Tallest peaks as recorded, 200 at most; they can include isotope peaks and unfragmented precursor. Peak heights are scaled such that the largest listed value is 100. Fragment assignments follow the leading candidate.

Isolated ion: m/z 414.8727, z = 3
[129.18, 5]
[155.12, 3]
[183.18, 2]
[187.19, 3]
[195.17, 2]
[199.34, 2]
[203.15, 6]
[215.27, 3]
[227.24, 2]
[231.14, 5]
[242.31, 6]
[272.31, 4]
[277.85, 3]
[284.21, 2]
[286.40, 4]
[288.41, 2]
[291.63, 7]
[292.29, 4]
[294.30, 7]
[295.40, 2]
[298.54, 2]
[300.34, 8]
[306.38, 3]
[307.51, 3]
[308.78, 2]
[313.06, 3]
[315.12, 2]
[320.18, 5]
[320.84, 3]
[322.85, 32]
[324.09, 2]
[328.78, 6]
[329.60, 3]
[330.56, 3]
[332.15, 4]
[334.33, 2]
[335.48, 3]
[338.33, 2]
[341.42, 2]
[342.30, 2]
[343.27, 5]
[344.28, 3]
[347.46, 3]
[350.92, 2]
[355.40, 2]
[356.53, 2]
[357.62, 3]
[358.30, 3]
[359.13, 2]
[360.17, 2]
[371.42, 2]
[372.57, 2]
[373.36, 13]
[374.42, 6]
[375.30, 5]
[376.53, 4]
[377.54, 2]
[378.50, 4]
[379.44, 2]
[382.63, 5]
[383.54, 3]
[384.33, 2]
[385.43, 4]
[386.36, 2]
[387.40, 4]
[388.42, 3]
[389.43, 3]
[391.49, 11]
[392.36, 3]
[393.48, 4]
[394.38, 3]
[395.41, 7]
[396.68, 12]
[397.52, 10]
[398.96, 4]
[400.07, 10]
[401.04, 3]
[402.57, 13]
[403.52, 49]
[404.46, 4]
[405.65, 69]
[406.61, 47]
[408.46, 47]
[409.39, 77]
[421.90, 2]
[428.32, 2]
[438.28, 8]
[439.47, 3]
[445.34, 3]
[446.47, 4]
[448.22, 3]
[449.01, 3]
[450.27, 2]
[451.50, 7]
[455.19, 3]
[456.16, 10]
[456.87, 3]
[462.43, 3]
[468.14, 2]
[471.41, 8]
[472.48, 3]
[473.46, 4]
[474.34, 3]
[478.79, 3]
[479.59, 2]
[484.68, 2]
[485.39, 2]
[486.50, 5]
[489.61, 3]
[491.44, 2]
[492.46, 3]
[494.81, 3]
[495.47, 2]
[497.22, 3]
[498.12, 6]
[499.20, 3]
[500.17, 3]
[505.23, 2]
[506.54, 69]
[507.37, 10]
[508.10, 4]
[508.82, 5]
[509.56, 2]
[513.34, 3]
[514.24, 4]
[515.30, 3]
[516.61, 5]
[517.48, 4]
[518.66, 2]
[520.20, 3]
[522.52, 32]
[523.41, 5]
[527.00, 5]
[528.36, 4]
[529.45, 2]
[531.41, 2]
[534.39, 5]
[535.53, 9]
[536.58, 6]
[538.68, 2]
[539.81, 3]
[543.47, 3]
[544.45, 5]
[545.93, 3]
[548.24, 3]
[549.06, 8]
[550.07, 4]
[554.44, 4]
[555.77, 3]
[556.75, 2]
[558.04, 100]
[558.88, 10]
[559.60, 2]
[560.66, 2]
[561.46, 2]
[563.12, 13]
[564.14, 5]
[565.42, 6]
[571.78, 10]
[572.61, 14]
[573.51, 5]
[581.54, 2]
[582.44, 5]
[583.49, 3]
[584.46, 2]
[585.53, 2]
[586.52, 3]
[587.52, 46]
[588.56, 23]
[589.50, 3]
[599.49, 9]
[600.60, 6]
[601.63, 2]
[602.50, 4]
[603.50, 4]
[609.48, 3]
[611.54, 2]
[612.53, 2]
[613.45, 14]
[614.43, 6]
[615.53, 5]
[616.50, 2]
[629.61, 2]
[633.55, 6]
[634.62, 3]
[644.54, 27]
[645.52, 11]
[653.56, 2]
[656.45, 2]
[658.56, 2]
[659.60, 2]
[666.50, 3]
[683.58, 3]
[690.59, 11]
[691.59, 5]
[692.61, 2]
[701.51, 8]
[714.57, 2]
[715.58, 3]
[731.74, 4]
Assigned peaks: y4+ at 587.52; y5++ at 322.85; y6++ at 391.49; y8++ at 522.52; y9++ at 558.04; b5+ at 599.49; y4+ iso1 at 588.56
Shortlist: {"KAFDHGPW(+31.99)PR": "very likely, 85%"}
Molecular formula: C57H79N17O15 | Calculated monoisotopic mass: 1241.5942 Da | Precursor error: +1.7 ppm | Bond coverage: 5 of 9 | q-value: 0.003 | Neutral mass: 1241.596 Da

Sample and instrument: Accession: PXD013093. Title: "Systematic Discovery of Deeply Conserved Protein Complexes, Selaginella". The material is from Selaginella moellendorffii. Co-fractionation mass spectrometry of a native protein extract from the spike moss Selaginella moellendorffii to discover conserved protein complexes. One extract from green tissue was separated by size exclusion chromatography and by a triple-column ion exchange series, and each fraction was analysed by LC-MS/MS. Recorded for this sample: run type: fraction series; material: green tissue; extract: native protein extract, size exclusion chromatography; fraction: SEC fraction 20. Digested with trypsin. What were the spectra measured on? Orbitrap Fusion Lumos. Expect fragment mass errors of up to 0.5 m/z.